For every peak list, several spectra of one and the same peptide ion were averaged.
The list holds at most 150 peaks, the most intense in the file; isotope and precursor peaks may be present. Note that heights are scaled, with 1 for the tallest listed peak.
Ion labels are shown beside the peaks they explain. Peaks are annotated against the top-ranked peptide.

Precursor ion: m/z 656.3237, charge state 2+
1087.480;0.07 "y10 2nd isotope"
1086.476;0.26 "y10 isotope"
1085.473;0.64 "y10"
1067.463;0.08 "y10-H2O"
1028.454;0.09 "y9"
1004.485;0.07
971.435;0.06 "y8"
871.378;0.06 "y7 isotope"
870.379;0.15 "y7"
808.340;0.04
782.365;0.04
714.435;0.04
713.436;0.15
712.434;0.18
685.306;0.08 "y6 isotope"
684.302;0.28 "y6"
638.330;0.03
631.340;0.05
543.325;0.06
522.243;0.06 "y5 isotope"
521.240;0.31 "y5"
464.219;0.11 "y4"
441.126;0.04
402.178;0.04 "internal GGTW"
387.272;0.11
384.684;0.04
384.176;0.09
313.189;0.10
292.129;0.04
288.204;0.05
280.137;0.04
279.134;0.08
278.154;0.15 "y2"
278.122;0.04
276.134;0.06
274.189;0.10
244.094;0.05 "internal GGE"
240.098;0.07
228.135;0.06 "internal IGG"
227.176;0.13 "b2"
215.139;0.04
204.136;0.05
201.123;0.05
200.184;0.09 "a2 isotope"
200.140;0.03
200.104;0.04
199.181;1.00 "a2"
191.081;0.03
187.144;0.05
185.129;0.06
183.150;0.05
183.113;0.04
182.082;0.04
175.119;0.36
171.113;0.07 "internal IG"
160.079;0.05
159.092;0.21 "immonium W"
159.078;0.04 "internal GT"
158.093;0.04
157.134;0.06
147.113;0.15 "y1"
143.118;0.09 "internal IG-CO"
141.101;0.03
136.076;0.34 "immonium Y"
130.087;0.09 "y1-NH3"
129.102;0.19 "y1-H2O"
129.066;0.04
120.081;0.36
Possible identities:
  LIGGTWYGGEMK	99%
Modified residues: none; Chemical formula: C60H90N14O17S; Calculated monoisotopic mass: 1310.6329 Da; Cleavages seen: 9 of 11

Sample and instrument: The sample under study is from Escherichia coli. Fragmentation mode: HCD.